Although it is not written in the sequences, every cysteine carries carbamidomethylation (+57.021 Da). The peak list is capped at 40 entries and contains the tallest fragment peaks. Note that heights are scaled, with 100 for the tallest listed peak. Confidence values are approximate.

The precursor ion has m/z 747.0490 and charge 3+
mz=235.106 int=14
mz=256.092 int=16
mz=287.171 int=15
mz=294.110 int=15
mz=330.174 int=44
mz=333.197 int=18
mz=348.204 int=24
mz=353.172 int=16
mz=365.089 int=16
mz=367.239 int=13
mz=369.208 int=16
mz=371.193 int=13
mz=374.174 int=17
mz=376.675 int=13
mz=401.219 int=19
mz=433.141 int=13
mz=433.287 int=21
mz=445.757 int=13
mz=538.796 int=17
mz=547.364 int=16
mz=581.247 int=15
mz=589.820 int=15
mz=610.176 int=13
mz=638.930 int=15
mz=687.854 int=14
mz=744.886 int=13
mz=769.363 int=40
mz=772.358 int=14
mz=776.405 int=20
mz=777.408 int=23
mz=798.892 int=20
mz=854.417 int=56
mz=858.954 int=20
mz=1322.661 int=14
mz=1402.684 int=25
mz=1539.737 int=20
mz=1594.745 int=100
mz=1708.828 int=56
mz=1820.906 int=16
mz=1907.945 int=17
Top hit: ALFSIIGSEMDWIDDKLASK
Reliability: fairly confident
Calculated monoisotopic mass: 2238.1242 Da
Mass error: +0.4 ppm
Matched intensity: 32%
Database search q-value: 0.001
From protein: Iron-sulfur assembly protein 1 (ISA1, Q07821)
Protein positions: 211-230
Organism: Saccharomyces cerevisiae
Marked peaks:
- y(7)+, 776.405
- y(13)++, 769.363
- y(14)+, 1594.745
- y(15)++, 854.417
- y(16)+, 1820.906
- y(17)+, 1907.945
- y(3)-H2O+, 287.171
- b(4)-H2O+, 401.219

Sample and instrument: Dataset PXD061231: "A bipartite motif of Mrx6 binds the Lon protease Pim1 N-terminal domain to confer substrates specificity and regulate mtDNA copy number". The sample under study is from Saccharomyces cerevisiae. Conditions of this sample: material: mitochondria. Digest: trypsin. MS used: impact II. Multiply charged fragments may be listed at their singly charged m/z, since the data were charge-deconvoluted.